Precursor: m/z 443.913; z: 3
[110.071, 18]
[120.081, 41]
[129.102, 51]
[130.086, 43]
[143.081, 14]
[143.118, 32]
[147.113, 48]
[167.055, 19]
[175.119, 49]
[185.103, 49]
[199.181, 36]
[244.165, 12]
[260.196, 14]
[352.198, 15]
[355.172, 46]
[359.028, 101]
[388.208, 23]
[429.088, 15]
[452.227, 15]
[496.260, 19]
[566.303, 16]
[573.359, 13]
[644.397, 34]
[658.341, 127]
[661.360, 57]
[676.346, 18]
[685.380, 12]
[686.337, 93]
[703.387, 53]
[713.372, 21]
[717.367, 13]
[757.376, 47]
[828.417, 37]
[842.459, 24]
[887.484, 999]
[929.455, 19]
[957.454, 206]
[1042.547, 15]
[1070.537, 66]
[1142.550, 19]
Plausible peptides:
#1 [Gln->pyro-Glu]-QSRPPHAAELLK	almost certain
Explained intensity: 35%
Bonds covered: 8 of 11
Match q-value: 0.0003
Observed mass: 1328.717 Da
Order not shown by the fragments: Q1-R3, P5-H6
What each peak is: b9 957.454, a6 658.341, b6 686.337, b10 1070.537, y1-H2O 129.102, y1 147.113, b7 757.376, b3 355.172, y1-NH3 130.086, b8 828.417, y6 644.397, a9 929.455, imm H 110.071, b4 452.227, a10 1042.547, y2 260.196, y5 573.359

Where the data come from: This one is from Arabidopsis thaliana. Protease: trypsin. Instrument: Q Exactive HF. Fragment peaks have been charge-reduced to 1+ wherever their charge could be determined.